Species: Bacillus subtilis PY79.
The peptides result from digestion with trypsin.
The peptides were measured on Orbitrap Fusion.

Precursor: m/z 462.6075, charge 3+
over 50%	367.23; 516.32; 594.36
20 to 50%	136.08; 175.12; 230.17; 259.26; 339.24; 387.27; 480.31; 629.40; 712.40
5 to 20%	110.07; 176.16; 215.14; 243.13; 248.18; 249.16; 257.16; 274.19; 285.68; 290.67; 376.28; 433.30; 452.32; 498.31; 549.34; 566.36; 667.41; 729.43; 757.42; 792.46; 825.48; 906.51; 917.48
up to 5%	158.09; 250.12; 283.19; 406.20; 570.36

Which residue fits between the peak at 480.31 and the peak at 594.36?
The distance between the peaks is 114.05, which fits the residue mass of asparagine (N), 114.04.

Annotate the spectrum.
175.12 -> y1 +R; 274.19 -> y2 +V; 387.27 -> y3 +I; 516.32 -> y4 +E; 629.40 -> y5 +L; 792.46 -> y6 +Y; 906.51 -> y7 +N; 367.23 -> b1 +[TMT6plex]-H; 480.31 -> b2 +I; 594.36 -> b3 +N; 757.42 -> b4 +Y; 158.09 -> y1-NH3; 257.16 -> y2-NH3; 498.31 -> y4-H2O; 339.24 -> a1; 452.32 -> a2; 566.36 -> a3; 729.43 -> a4; 215.14 -> int. LE-CO; 243.13 -> int. LE; 406.20 -> int. YLE; 110.07 -> imm H; 136.08 -> imm Y; 230.17 -> intact tag

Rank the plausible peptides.
[TMT6plex]-HINYLEIVR (confident, 99%)

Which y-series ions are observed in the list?
y1, y2, y3, y4, y5, y6 and y7.

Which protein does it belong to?
UPF0053 protein YrkA (yrkA, P54428), residues 423 to 431.